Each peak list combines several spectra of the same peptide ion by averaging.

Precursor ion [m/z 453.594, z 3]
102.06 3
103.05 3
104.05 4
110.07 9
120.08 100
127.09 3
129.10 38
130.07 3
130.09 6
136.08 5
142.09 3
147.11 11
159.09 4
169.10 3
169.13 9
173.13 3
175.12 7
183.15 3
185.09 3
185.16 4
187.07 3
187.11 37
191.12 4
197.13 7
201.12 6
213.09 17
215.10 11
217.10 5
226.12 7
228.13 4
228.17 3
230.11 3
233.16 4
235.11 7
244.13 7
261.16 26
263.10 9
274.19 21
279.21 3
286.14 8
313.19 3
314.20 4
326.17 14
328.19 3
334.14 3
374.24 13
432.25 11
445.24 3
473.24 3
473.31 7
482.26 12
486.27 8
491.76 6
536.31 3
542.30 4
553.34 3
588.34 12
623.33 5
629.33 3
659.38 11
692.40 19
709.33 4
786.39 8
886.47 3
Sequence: VKPDLFADVINK, probability 99%
PTMs: none; Theoretical neutral mass: 1357.7606 Da; Matched intensity: 48%; Bonds covered: 8 of 11; Protein: Cytochrome bo(3) ubiquinol oxidase subunit 2 (cyoA, P0ABJ1); Residues: 269-280
Fragment assignments: 147.11: y1, 261.16: y2, 374.24: y3, 473.31: y4, 588.34: y5, 659.38: y6, 228.17: b2, 553.34: b5, 886.47: b8, 129.10: y1-H2O, 130.09: y1-NH3, 244.13: y2-NH3, 536.31: b5-NH3, 286.14: internal-ADV, 326.17: internal-PDL, 328.19: internal-DVI, 334.14: internal-FAD, 473.24: internal-PDLF, 120.08: F immonium

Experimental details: Taxon: Escherichia coli. Fragmentation by HCD.